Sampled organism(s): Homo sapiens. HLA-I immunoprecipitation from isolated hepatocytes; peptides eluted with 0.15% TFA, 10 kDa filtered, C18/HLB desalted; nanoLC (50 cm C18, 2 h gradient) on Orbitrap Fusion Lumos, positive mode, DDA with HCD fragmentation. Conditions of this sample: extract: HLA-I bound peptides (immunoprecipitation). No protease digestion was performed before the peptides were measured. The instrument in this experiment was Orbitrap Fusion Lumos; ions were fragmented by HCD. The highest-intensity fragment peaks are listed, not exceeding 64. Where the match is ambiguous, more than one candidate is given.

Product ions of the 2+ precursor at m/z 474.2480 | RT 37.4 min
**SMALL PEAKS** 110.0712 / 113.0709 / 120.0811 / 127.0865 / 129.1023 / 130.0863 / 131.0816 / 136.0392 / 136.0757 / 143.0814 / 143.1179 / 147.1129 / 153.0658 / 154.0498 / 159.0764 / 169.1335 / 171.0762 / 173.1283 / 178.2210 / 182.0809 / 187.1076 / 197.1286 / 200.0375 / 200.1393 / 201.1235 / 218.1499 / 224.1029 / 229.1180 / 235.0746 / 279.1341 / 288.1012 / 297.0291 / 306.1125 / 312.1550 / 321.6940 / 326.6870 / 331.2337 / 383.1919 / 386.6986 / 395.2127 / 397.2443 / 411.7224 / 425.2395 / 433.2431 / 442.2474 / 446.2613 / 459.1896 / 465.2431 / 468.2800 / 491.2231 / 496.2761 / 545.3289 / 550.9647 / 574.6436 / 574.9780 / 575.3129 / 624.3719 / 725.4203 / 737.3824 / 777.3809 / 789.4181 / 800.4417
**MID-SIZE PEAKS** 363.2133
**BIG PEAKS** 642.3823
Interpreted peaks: 147.1129 is y1 | 218.1499 is y2 | 331.2337 is y3 | 446.2613 is y4 | 545.3289 is y5 | 642.3823 is y6 | 321.6940 is y6++ | 789.4181 is y7 | 395.2127 is y7++ | 159.0764 is b2 | 306.1125 is b3 | 129.1023 is y1-H2O | 130.0863 is y1-NH3 | 200.1393 is y2-H2O | 201.1235 is y2-NH3 | 624.3719 is y6-H2O | 725.4203 is y7-CH4SO | 363.2133 is y7-CH4SO++ | 386.6986 is y7-NH3++ | 288.1012 is b3-H2O | 737.3824 is b8-CH4SO | 131.0816 is a2 | 442.2474 is precursor-CH4SO++ | 465.2431 is precursor-H2O++ | 169.1335 is int. PV-CO | 197.1286 is int. PV | 229.1180 is int. DI | 235.0746 is int. SM[+15.9949] | 312.1550 is int. PVD | 425.2395 is int. PVDI | 459.1896 is int. M[+15.9949]PVD | 496.2761 is int. PVDIA
Assignment: ASM[+15.9949]PVDIAK - 99%
Modified residues: oxidation on M3 | Formula: C40H70N10O14S